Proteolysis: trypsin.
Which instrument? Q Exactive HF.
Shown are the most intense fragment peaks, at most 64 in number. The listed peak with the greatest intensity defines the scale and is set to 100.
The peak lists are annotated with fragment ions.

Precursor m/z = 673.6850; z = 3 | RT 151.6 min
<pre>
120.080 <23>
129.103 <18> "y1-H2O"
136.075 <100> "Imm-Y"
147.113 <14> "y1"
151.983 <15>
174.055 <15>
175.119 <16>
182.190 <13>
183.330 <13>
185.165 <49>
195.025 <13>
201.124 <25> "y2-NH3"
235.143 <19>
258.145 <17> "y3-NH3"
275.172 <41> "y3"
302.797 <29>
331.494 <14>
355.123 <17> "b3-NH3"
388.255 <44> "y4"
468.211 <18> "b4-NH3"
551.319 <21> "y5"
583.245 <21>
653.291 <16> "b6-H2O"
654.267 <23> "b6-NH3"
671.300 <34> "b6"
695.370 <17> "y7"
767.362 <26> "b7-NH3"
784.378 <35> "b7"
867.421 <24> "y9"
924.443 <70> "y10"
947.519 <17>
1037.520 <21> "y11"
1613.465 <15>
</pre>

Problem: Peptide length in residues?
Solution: Residues: 20.

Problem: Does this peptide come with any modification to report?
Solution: The answer is no.

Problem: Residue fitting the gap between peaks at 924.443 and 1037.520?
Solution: The two peaks differ by 113.077; this matches leucine or isoleucine (L/I), residue mass 113.084.

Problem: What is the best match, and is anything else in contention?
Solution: QNELDALVVIGGDGSYLGAK 0.99

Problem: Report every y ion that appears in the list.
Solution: y1, y3, y4, y5, y7, y9, y10 and y11.

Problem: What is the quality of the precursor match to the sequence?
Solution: Referenced to the computed m/z of 673.6846, the error is +0.6 ppm.

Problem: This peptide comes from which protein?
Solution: ATP-dependent 6-phosphofructokinase (pfkA, B4F159, Proteus mirabilis), residues 95 to 114.

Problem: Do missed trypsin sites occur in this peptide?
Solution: None present.